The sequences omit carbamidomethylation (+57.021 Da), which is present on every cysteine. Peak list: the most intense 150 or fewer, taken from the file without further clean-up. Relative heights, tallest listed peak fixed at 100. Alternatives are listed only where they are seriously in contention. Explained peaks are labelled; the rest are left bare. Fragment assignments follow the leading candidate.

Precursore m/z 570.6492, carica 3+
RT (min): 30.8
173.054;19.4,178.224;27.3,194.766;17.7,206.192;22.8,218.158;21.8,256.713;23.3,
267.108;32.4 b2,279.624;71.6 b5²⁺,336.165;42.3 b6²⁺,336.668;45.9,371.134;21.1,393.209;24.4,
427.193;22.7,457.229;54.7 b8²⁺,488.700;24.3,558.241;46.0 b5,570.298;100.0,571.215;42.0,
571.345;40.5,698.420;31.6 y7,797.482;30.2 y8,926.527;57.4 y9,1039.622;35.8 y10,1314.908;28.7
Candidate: HEPGHLIEVNAGPVLK - probable
Modified residues: none
Calculated monoisotopic mass: 1708.9261 Da
Precursor mass error: -0.2 ppm
Bonds covered: 6 of 15
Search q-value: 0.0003
Residues whose order the peaks leave open: H1-E2, P3-H5, N10-K16

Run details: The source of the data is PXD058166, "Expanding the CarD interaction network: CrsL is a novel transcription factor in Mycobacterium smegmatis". Source species: Mycolicibacterium smegmatis. Sample conditions: material: cells; genotype: ApeB-FLAG; treatment: anhydrotetracycline induction; dose: 10 ng/mL anhydrotetracycline; time: exponential phase (6 h); medium: Middlebrook 7H9 with 0.2% glycerol and 0.05% Tween 80; extract: anti-FLAG immunoprecipitation eluate. Cleavage enzyme: trypsin. Mass spectrometer Orbitrap Fusion Lumos, fragmentation HCD.